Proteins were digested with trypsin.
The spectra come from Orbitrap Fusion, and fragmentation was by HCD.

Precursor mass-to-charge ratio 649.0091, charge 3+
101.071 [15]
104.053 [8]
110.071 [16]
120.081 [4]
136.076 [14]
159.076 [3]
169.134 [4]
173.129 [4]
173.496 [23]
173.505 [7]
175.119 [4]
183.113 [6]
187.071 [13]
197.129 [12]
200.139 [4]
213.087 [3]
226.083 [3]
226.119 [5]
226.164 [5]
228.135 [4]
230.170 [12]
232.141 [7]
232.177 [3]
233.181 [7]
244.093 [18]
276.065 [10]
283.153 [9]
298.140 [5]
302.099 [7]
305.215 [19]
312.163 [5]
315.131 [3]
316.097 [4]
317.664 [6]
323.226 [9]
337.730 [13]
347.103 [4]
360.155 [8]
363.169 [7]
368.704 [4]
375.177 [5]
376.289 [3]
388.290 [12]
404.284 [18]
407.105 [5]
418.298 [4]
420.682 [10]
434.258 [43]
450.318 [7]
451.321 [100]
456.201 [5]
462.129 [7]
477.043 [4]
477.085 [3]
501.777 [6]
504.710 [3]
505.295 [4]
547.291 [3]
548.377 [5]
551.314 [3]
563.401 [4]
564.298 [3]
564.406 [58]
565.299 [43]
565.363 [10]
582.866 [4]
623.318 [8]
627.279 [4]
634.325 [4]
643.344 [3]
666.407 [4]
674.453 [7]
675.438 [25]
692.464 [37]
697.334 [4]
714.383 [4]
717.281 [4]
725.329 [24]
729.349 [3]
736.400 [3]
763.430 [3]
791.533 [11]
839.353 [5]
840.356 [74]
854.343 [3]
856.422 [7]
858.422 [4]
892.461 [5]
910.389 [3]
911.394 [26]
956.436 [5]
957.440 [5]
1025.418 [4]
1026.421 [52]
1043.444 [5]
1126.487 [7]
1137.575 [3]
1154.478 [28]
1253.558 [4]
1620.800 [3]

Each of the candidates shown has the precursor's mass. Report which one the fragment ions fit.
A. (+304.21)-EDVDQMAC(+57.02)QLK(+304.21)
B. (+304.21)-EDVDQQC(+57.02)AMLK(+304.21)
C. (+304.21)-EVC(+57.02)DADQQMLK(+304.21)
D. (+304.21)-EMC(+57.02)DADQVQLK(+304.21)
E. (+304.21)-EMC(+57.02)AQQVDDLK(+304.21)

D. Count the b and y ions that match: 6 for A, 4 for B, 4 for C, 13 for D and 6 for E.

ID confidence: 99%
Interpreted peaks: y(1)+ at 451.321, b(4)+ at 840.356, y(2)+ at 564.406, b(6)+ at 1026.421, b(1)+ at 434.258, b(2)+ at 565.299, y(3)+ at 692.464, b(7)+ at 1154.478, b(5)+ at 911.394, y(3)-NH3+ at 675.438, b(3)+ at 725.329, whole tag at 305.215, int(DQ) at 244.093, imm(Q) at 101.071, int(DA) at 187.071, y(4)+ at 791.533, int(C(+57.02)D) at 276.065, imm(M) at 104.053, a(7)+ at 1126.487, y(3)-H2O+ at 674.453, int(C(+57.02)DAD) at 462.129, int(DAD) at 302.099, y(1)++ at 226.164, int(MC(+57.02)D) at 407.105, int(C(+57.02)DA) at 347.103, int(QV) at 228.135, int(QV-CO) at 200.139, b(8)+ at 1253.558, a(3)+ at 697.334, b(2)-H2O+ at 547.291, int(DA-CO) at 159.076, int(ADQ) at 315.131